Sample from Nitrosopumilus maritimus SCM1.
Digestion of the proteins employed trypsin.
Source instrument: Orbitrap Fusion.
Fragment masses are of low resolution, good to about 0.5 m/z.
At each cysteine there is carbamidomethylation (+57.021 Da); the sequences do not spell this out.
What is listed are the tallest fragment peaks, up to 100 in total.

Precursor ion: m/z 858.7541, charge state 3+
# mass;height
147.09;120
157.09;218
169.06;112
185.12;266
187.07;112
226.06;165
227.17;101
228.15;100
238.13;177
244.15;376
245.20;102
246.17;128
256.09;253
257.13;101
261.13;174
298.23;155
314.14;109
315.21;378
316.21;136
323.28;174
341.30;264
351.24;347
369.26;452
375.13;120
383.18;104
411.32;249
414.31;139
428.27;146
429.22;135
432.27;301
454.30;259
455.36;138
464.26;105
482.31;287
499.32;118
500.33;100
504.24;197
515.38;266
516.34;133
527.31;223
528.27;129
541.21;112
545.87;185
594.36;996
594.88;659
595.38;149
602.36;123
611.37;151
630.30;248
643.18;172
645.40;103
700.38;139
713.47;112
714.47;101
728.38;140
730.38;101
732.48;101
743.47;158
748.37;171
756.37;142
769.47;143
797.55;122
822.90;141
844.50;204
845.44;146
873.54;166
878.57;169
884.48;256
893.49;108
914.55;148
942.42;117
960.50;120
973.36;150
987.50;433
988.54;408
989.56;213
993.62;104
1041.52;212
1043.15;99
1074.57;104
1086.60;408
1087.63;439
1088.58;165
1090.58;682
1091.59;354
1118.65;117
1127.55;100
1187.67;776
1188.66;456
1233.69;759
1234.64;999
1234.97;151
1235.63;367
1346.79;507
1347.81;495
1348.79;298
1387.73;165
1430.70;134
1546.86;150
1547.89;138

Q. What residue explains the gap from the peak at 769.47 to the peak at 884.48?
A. Measured gap 115.01 versus residue mass 115.03: a match to aspartate (D).

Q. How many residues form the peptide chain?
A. Number of residues: 23.

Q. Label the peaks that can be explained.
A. 147.09 is y1+, 246.17 is y2+, 432.27 is y3+, 878.57 is y7+, 993.62 is y8+, 1090.58 is y9+, 545.87 is y9++, 1187.67 is y10+, 594.36 is y10++, 1430.70 is y12+, 797.55 is y13++, 185.12 is b2+, 314.14 is b3+, 428.27 is b5+, 527.31 is b6+, 769.47 is b8+, 884.48 is b9+, 1387.73 is b13+, 414.31 is y3-H2O+, 157.09 is a2+, 1091.59 is y9+ isotope, 1188.66 is y10+ isotope

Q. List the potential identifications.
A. AIEGGVLEDPYNEPPDDAFIWVK - 0.99

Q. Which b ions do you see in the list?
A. b2, b3, b5, b6, b8, b9 and b13.

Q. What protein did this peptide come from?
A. Argininosuccinate synthase (argG, A9A1K3), residues 181 to 203.

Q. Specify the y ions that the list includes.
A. y1, y2, y3, y7, y8, y9, y10, y12 and y13.